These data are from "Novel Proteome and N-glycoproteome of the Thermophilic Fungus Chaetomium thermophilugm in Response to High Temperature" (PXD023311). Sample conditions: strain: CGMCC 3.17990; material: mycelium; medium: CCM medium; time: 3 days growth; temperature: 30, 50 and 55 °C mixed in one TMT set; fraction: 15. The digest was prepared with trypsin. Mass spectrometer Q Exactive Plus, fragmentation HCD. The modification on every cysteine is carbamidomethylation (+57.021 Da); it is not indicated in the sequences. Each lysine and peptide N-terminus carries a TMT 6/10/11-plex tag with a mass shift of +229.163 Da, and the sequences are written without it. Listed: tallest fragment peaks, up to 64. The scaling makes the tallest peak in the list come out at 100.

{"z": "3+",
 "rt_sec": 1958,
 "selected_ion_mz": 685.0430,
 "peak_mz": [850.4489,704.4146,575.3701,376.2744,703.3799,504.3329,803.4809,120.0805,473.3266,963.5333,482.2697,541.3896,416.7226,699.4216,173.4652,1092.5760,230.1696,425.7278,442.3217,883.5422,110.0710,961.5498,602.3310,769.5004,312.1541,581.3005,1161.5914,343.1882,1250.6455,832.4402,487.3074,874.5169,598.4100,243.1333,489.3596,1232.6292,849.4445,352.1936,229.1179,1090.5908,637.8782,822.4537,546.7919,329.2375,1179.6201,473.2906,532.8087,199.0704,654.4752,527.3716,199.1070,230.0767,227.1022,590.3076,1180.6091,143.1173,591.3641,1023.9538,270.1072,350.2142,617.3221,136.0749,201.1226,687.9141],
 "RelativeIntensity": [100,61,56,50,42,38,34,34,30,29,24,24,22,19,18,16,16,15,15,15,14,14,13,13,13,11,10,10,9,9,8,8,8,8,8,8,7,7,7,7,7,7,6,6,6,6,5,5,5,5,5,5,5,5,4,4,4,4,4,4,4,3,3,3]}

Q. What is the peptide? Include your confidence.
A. SGVETFLESAVEAQK 99%

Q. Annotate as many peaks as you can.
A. 120.0805 [imm(F)], 201.1226 [internal-VE-CO], 229.1179 [internal-VE], 230.1696 [tag ion], 243.1333 [internal-LE], 376.2744 [y_1], 473.2906 [b_3], 487.3074 [y_2-NH3], 504.3329 [y_2], 575.3701 [y_3], 602.3310 [b_4], 703.3799 [b_5], 704.4146 [y_4], 803.4809 [y_5], 822.4537 [a_6], 832.4402 [b_6-H2O], 850.4489 [b_6], 874.5169 [y_6], 961.5498 [y_7], 963.5333 [b_7], 1090.5908 [y_8], 1092.5760 [b_8], 1161.5914 [b_9-H2O], 1232.6292 [b_10-H2O], 1250.6455 [b_10]

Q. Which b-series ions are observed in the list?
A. b3, b4, b5, b6, b7, b8 and b10.

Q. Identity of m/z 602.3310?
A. The peak at m/z 602.3310 is b_4: the first 4 residues (SGVE), charge 1+.

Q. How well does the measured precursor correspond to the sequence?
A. Referenced to the computed m/z of 685.0454, the error is -3.6 ppm.

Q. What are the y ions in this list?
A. y1, y2, y3, y4, y5, y6, y7 and y8.